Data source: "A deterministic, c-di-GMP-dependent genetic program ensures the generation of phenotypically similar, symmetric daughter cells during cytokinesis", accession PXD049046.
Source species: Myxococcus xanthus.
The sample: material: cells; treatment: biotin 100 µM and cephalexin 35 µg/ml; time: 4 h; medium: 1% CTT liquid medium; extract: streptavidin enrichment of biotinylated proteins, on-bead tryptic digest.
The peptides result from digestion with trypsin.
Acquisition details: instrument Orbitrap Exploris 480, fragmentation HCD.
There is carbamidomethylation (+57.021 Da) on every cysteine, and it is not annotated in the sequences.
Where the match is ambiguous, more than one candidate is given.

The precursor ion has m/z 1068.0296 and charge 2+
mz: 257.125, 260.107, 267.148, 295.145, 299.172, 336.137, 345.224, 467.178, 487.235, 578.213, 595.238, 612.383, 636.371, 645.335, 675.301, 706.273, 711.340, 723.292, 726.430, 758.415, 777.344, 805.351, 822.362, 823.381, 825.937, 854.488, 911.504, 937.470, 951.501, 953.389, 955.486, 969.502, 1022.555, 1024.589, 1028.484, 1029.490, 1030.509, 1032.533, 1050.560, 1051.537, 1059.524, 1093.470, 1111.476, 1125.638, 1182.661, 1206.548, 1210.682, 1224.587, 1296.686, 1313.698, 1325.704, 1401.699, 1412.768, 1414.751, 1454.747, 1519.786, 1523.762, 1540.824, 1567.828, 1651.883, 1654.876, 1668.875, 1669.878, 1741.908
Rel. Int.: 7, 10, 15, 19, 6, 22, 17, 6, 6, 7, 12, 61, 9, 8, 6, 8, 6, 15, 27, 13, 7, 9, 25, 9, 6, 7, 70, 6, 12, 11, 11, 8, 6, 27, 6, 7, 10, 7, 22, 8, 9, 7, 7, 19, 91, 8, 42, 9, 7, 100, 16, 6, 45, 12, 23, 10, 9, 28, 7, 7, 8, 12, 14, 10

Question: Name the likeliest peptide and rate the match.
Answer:
* FGMMQQVMGTIGQNPGLLGR (99%)

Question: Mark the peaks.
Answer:
257.13,QQ internal
260.11,MQ internal
299.17,IGQ internal
336.14,b3
345.22,y3
467.18,b4
487.24,MQQV internal
578.21,b5-NH3
595.24,b5
612.38,y6
706.27,b6-NH3
723.29,b6
726.43,y7
822.36,b7
825.94,y16-H2O 2+
854.49,y8
911.50,y9
1024.59,y10
1059.52,precursor-NH3 2+
1093.47,b10-H2O
1111.48,b10
1125.64,y11
1182.66,y12
1206.55,b11-H2O
1313.70,y13
1412.77,y14
1540.82,y15
1668.88,y16
1669.88,y16 isotope

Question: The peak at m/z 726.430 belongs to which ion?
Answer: Ion y7 is the peak at m/z 726.430: the last 7 residues (NPGLLGR), charge 1+.

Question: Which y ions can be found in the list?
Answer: y3, y6, y7, y8, y9, y10, y11, y12, y13, y14, y15 and y16.

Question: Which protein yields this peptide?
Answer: Signal recognition particle protein (ffh, A0AAE6G2Y4), residues 426 to 445.